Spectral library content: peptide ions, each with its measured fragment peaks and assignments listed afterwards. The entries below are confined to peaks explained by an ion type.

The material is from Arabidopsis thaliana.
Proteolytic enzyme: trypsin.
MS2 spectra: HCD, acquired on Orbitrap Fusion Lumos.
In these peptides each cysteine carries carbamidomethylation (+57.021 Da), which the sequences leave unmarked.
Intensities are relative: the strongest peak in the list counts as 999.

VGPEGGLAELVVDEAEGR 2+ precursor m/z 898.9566
175.119	388	y(1)
232.140	234	y(2)
284.125	572	internal GPE
314.172	359	internal LAE
427.255	329	internal LAEL
432.220	244	y(4)
561.263	447	y(5)
676.291	304	y(6)
775.359	473	y(7)
820.909	241	y(16)²⁺
874.427	570	y(8)
987.509	548	y(9)
1116.552	647	y(10)
1187.586	999	y(11)
1300.667	202	y(12)
1301.678	216	y(12) 13C
1357.696	318	y(13)
1414.713	546	y(14)
How sure: almost certain, 99%